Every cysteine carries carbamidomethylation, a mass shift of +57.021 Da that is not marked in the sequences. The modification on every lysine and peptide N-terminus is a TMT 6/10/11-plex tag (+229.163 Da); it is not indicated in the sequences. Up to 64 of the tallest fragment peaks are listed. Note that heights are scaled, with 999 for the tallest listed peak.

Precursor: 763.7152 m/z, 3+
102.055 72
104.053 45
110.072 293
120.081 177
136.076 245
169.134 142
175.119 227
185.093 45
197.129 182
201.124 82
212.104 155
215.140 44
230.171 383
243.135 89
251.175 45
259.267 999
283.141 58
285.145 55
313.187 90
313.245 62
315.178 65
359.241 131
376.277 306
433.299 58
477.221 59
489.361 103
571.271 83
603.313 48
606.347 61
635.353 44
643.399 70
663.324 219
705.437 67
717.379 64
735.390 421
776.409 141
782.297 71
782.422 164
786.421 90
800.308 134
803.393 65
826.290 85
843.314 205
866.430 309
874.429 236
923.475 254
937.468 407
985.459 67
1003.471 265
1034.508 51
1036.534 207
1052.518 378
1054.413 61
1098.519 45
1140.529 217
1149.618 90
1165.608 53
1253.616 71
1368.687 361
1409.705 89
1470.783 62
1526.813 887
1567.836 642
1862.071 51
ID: AFGTEMAVLHEAAEEDLAR - 99%
Modifications: only the fixed ones
Molecular formula: C96[13C]4H158N25[15N]O33S
Mass error: -3.1 ppm
Share of listed intensity explained: 35%
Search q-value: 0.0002
Protein: Uncharacterized protein YqxK (yqxK, P38423)
Location: 336-354
Organism: Bacillus subtilis
Order not fixed by the main ion series: A1-T4, A13-E14, E15-D16, L17-A18
Peak labels:
imm(E)	102.06
imm(M)	104.05
imm(H)	110.07
imm(F)	120.08
y1	175.12
whole tag	230.17
y3	359.24
y5	603.31
b4	606.35
b5-18	717.38
b5	735.39
y7	803.39
b6	866.43
y8	874.43
b7	937.47
y9-18	985.46
y9	1003.47
b8	1036.53
y10	1140.53
b9	1149.62
y11	1253.62

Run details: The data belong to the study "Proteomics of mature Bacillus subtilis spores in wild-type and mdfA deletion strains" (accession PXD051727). Source species: Bacillus subtilis PY79. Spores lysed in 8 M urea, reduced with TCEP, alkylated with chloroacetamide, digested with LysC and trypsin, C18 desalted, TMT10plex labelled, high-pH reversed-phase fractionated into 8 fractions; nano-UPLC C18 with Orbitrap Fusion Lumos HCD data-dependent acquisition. Sample conditions: strain: PY79; material: mature spores; extract: high pH reversed-phase peptide fraction; fraction: 2. The protein sample was treated with trypsin for digestion.